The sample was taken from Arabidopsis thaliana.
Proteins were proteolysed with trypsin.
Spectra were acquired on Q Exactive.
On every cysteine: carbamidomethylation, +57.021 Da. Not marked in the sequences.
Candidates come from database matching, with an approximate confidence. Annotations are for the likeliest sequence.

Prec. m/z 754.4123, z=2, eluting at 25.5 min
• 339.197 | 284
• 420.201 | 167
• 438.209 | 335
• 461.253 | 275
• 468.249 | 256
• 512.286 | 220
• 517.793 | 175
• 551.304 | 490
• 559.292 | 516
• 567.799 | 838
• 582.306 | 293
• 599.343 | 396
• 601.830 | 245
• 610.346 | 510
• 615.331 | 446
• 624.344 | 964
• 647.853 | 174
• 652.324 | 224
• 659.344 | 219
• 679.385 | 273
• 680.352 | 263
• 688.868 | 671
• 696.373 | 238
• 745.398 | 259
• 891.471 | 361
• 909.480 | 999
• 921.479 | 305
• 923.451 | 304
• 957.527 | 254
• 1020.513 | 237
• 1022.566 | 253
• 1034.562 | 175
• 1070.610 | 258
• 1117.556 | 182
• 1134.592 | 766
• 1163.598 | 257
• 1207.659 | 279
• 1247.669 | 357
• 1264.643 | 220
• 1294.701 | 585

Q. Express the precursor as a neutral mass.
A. 1506.810 Da, the result of (m/z minus 1.00728) times 2.

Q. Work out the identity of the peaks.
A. 599.34 -> y5 | 957.53 -> y8 +KTE | 1070.61 -> y9 +L | 1207.66 -> y10 +H | 1294.70 -> y11 +S | 647.85 -> y11 2+ | 438.21 -> b4 | 551.30 -> b5 +L | 679.39 -> b6 +K | 909.48 -> b8 +TE | 1134.59 -> b10 +PQ | 567.80 -> b10 2+ | 1247.67 -> b11 +L | 624.34 -> b11 2+ | 688.87 -> b12 2+ +E | 582.31 -> y5-NH3 | 420.20 -> b4-H2O | 891.47 -> b8-H2O | 1117.56 -> b10-NH3 | 559.29 -> b10-NH3 2+ | 615.33 -> b11-H2O 2+ | 680.35 -> b12-NH3 2+ | 745.40 -> precursor-H2O 2+ | 468.25 -> internal-EPQL

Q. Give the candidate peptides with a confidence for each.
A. NVSHLKTEPQLEL - secure, 99%

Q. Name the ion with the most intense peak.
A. The ion at m/z 909.480 is b8, corresponding to the first 8 residues (NVSHLKTE), charge 1+.

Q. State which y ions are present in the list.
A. y5, y8, y9, y10 and y11.